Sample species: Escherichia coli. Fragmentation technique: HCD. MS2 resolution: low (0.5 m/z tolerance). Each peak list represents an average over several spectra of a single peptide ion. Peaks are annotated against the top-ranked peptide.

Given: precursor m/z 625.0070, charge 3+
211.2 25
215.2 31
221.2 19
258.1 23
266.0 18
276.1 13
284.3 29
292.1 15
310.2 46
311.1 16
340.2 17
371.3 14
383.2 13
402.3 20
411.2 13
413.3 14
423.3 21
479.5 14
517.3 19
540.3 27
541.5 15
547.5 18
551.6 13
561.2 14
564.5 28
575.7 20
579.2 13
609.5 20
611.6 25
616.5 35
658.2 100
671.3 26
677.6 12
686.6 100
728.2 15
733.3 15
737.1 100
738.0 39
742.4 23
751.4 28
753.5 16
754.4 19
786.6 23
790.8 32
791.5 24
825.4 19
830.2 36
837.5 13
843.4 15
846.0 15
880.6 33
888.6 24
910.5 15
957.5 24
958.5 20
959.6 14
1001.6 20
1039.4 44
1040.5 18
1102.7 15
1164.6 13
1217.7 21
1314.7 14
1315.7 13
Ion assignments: 310.2: y2; 423.3: y3; 751.4: y7; 888.6: y8; 1001.6: y9; 1102.7: y10; 1217.7: y11; 609.5: y11²⁺; 1314.7: y12; 658.2: y12²⁺; 686.6: y13²⁺; 737.1: y14²⁺; 786.6: y15²⁺; 830.2: y16²⁺; 880.6: y17²⁺; 215.2: b2; 284.3: b3-H2O; 383.2: b4-H2O; 753.5: b8-H2O; 754.4: b8-NH3; 1315.7: y12 M+1
Leading candidate: ITSVTGPN(+0.98)TLHGTAVIYK
Chance of being right: 0.99
Other candidates: none in contention
Modified residues: deamidation on N8 | Formula: C84H137N21O27 | Order not fixed by the main ion series: G12-V15, Y17-K18